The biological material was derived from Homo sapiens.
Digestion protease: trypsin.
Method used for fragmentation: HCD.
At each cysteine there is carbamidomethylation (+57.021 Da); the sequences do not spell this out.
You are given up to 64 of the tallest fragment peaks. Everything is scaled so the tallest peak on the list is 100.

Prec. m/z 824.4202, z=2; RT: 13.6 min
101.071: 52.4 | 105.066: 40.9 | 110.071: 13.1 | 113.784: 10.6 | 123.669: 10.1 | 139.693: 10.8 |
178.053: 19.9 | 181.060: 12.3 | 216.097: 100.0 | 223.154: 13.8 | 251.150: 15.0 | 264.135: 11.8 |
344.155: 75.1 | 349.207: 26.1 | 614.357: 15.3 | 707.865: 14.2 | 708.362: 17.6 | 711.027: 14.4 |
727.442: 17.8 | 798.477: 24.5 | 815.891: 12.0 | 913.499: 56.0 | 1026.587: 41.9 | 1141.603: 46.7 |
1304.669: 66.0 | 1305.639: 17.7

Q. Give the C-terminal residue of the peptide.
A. That is lysine (K).

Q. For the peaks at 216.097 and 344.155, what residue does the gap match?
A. Gap of 128.058 observed, consistent with residue mass 128.059 for glutamine (Q).

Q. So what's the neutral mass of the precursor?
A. It comes to 1646.826 Da, via (m/z − 1.00728) × 2.

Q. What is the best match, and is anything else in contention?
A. SQQYDLN[Deamidated]ALHKTTK (confident)

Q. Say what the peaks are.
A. 101.071 is imm Q | 110.071 is imm H | 216.097 is b2 | 223.154 is int. LH-CO | 251.150 is int. LH | 344.155 is b3 | 349.207 is y3 | 614.357 is y5 | 707.865 is y12-H2O++ | 708.362 is y12-NH3++ | 727.442 is y6 | 798.477 is y7 | 815.891 is precursor-NH3++ | 913.499 is y8 | 1026.587 is y9 | 1141.603 is y10 | 1304.669 is y11

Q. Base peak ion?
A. The annotation at m/z 216.097 is b2, which stands for the first 2 residues (SQ), charge 1+.